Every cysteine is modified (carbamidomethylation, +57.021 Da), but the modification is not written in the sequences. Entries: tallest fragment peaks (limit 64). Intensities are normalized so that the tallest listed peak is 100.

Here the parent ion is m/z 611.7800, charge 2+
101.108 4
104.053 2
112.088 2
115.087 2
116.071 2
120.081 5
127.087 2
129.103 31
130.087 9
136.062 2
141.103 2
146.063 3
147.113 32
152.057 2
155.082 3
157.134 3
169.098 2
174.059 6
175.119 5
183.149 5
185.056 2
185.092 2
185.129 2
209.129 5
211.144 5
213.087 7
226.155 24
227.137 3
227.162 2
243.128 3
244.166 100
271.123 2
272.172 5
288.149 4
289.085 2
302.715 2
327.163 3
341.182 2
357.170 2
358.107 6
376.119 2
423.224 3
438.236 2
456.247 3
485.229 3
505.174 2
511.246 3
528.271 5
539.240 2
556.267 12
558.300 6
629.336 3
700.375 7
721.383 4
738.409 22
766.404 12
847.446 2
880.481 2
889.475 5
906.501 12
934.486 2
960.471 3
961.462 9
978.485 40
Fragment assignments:
y1	175.119
y5	558.300
y6	629.336
y7	700.375
y8	847.446
y9	934.486
b1	174.059
b2	289.085
b3	376.119
b3-H2O	358.107
b4-H2O	505.174
a1	146.063
immonium M	104.053
immonium R-NH3	112.088
immonium F	120.081
Leading candidate: (+42.01)-MDSFAAPQGTR
Probability correct: 90%
Formula: C51H79N15O18S
Monoisotopic mass: 1221.5448 Da
Error: +0.5 ppm
Share of listed intensity explained: 12%
Backbone bonds with an ion: 7 of 10
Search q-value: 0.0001
Organism: Neurospora crassa

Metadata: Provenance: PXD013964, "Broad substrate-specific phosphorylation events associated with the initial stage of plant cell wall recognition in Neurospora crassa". Species: Neurospora crassa. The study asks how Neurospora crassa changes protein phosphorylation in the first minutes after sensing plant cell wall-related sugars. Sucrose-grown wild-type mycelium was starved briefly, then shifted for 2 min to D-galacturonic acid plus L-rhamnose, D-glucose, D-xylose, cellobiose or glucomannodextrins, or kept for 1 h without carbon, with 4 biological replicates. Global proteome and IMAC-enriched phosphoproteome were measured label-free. Sample details: strain: FGSC 2489; genotype: wild type; medium: Vogel's salts, pre-grown on 2% sucrose; treatment: glucomannodextrins; dose: 2 mM; time: 2 minute; extract: IMAC phosphopeptide enrichment. Enzyme: trypsin. MS used: Q Exactive.